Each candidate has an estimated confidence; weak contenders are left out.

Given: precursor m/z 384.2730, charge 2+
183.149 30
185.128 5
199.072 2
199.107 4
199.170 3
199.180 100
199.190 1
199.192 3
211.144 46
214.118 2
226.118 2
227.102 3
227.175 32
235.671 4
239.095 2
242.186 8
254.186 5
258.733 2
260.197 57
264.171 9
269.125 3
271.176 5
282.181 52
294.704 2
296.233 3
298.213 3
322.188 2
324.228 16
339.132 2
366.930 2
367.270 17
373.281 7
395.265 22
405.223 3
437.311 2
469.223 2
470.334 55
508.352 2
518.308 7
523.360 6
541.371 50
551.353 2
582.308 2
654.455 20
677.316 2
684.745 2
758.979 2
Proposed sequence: LLAPIIK, 0.99
Modifications: none
Monoisotopic mass: 766.5317 Da
Mass error: -0.3 ppm
Cleavages seen: 5 of 6
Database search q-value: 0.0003
Stretches of unproven order: I6-K7
Annotation: 260.197 -> y2, 373.281 -> y3, 470.334 -> y4, 235.671 -> y4²⁺, 541.371 -> y5, 654.455 -> y6, 227.175 -> b2, 298.213 -> b3, 395.265 -> b4, 508.352 -> b5, 242.186 -> y2-H2O, 199.180 -> a2, 367.270 -> a4, 183.149 -> PI-CO internal, 185.128 -> LA internal, 211.144 -> PI internal, 282.181 -> LAP internal, 324.228 -> PII internal

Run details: Source species: Chlorobaculum tepidum TLS. Experimental condition: material: whole cell lysate; time: 40 hours post incubation. Proteins were proteolysed with trypsin. Fragmentation was done with HCD.